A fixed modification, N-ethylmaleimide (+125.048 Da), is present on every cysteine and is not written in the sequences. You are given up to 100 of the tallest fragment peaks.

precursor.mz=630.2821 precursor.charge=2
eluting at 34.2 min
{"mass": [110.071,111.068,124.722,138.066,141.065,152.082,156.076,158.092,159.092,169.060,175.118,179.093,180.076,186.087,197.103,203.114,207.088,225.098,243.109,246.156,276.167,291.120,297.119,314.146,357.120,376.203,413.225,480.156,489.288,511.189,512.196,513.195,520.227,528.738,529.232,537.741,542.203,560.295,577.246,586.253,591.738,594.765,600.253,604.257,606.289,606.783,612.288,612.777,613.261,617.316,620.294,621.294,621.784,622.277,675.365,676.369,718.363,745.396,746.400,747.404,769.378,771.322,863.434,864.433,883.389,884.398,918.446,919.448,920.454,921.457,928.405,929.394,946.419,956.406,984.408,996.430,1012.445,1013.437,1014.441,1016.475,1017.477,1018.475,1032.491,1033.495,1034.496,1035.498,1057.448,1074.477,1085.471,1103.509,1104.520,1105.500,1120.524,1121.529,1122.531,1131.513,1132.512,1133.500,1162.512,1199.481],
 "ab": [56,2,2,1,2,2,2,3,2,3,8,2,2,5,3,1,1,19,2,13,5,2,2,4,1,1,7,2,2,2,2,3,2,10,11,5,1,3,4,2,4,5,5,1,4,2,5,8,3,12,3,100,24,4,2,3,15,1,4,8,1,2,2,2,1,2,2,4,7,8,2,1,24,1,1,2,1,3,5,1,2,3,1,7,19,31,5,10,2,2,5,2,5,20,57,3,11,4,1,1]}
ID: ANQCTGFHTR
Certainty: 0.99
Next best: none found
PTMs: only the fixed ones; Chemical formula: C52H78N18O17S; Theoretical neutral mass: 1258.5513 Da; Error: -1.3 ppm; Explained intensity: 30%; Bonds covered: 9 of 9; Neutral mass: 1258.550 Da; Cleavage: one end was not made by the enzyme; Order not fixed by the main ion series: none
Explained peaks:
y1: 175.12
y2: 276.17
y3: 413.23
y4: 560.30
y5: 617.32
y6: 718.36
y7: 946.42
y8: 1074.48
y8^2: 537.74
y9^2: 594.77
b2: 186.09
b3: 314.15
b4: 542.20
b8: 984.41
y7-H2O: 928.41
y7-NH3: 929.39
y8-NH3: 1057.45
y8-H2O^2: 528.74
y8-NH3^2: 529.23
y9-NH3^2: 586.25
b2-NH3: 169.06
b3-NH3: 297.12
a2: 158.09
a8: 956.41
immonium H: 110.07

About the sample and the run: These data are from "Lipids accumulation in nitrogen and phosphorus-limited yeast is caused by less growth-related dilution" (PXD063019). The study's record names Yarrowia lipolytica and Rhodotorula toruloides. Conditions of this sample: strain: IFO0880; material: cells; method: label-free data-dependent acquisition, Orbitrap Fusion Lumos. Proteolysis: trypsin. Precursors were fragmented using HCD.